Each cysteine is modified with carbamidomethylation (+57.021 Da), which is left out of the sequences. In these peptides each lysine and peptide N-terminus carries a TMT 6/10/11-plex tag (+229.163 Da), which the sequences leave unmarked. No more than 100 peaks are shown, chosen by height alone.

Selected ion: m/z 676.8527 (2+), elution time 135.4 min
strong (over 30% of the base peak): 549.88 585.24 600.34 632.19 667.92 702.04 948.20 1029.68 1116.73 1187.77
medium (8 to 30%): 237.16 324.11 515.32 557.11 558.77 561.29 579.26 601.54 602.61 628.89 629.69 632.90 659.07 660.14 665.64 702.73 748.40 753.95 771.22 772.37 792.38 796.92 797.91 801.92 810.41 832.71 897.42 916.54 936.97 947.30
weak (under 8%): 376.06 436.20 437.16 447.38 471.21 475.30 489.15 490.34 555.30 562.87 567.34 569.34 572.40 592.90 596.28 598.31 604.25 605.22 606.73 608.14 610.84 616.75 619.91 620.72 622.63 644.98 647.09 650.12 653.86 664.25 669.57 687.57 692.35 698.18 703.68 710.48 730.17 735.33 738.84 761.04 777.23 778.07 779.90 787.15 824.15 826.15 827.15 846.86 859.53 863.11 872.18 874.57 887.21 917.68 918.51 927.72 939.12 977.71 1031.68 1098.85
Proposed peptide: LFAPEELSAM(+15.99)
Match probability: 0.99
Other contenders: none in contention
Elemental formula: C58[13C]4H98N11[15N]O19S | Monoisotopic mass: 1351.6896 Da | Mass error: +0.9 ppm | Cleavages seen: 6 of 9 | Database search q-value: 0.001 | Source protein: Luminal-binding protein 4 (PAPYR_3039, A0ABQ8UTB7) | Residues: 244-253
Marked peaks:
237.16,y2
324.11,y3
437.16,y4
792.38,y7
490.34,b2
561.29,b3
916.54,b6
1029.68,b7
1116.73,b8
1187.77,b9
667.92,p-H2O++
917.68,b6 isotope

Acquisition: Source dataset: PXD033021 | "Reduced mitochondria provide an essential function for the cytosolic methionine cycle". The sample material stems from Paratrimastix pyriformis. The sample: material: cells; tmt channels: differential centrifugation subcellular fractions (LOPIT). Proteolysis was carried out with trypsin. MS2 spectra: CID, acquired on Orbitrap Fusion. The fragment scans are low resolution (about ±0.5 m/z).